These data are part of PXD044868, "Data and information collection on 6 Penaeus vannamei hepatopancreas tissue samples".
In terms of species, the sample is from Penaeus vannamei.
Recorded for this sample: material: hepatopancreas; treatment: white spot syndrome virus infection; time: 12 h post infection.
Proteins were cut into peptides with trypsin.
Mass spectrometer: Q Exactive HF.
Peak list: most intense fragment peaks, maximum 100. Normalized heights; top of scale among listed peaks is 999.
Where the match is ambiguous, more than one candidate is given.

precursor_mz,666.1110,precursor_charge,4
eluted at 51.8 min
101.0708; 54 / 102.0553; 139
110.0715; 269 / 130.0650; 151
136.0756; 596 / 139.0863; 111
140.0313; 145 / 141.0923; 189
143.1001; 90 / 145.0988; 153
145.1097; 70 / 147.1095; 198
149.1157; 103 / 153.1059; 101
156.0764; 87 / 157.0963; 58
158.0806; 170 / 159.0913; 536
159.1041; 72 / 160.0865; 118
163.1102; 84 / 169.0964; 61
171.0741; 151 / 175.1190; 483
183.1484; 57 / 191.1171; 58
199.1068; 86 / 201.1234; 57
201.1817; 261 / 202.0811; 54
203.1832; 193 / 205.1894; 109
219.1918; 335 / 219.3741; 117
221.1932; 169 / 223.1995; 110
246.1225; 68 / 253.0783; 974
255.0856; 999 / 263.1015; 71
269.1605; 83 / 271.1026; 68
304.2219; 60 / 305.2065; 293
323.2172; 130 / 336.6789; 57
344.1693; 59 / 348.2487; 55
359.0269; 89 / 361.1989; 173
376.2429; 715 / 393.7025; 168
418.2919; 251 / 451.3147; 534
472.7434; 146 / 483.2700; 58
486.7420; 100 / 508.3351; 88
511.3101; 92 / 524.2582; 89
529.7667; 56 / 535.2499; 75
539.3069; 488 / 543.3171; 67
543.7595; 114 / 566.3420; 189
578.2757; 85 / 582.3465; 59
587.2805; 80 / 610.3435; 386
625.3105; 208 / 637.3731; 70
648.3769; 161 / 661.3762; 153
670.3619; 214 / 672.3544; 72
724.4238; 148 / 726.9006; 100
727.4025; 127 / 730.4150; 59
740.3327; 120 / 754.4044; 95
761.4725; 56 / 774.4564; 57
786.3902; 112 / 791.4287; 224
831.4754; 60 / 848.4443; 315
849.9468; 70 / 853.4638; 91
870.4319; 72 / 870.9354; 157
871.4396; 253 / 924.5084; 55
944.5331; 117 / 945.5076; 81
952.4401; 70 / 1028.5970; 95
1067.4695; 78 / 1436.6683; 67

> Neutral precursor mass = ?
Computed: 2660.415 Da. Method: (m/z − 1.00728) × 4.

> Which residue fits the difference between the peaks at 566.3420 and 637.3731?
The separation is 71.0311, consistent with alanine (A) at residue mass 71.0371.

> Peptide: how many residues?
The peptide is 18 residues long.

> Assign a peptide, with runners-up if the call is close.
(itraq8)-LNEGLIHEELENIESADK(itraq8)
Conf.: 0.99

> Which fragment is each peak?
102.0553 → Imm-E
110.0715 → Imm-H
418.2919 → b1+
451.3147 → y1+
566.3420 → y2+
637.3731 → y3+
661.3762 → b3+
670.3619 → b9++
724.4238 → y4+
726.9006 → b10++
727.4025 → b10++ iso1
791.4287 → b11++
831.4754 → b5+
848.4443 → b12++
853.4638 → y5+

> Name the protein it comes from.
Signal recognition particle subunit SRP68 (C7M84_023633, A0A423U3B7), residues 283 to 300.

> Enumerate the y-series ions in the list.
y1, y2, y3, y4 and y5.

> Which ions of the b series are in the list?
b1, b3, b5, b9, b10, b11 and b12.

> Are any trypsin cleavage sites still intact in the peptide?
It has none.